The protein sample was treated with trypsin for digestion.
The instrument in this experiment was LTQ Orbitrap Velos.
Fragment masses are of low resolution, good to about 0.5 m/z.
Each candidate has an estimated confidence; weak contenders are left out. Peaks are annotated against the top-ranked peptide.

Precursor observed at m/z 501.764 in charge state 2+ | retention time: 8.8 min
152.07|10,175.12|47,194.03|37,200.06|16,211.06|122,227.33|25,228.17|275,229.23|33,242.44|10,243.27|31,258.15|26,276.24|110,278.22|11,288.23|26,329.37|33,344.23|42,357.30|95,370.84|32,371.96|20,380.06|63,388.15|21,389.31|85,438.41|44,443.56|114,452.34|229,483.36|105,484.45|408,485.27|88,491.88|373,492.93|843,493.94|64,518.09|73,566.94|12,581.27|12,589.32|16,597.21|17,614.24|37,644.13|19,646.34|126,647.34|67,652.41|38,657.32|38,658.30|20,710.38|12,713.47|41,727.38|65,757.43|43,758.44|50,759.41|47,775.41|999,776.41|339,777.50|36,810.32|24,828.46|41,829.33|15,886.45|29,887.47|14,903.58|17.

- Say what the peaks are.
  y2 +EK at 276.24; y3 +L at 389.31; y6 +QEE at 775.41; b2 +RA at 228.17; b4 +QE at 485.27; b5 +E at 614.24; b6 +L at 727.38; y2-H2O at 258.15; y6-H2O at 757.43; y6-NH3 at 758.44; b2-NH3 at 211.06; b6-NH3 at 710.38; prec-H2O 2+ at 492.93; y6 M+1 at 776.41

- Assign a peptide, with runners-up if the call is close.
  RAQEELEK - 85% or ARQELEEK - 10%
Another sequence also explains some of the peaks.

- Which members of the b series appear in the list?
  b2, b4, b5 and b6.

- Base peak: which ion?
  The peak at m/z 775.41 is y6: the last 6 residues (QEELEK), charge 1+.

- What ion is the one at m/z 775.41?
  At m/z 775.41: y6, corresponding to the last 6 residues (QEELEK), charge 1+.

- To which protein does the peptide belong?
  Brain-enriched guanylate kinase-associated protein isoform X1 (LOC108700476, A0A8J1LMQ6), residues 75 to 82; the same sequence is also encoded elsewhere (other genes: 3).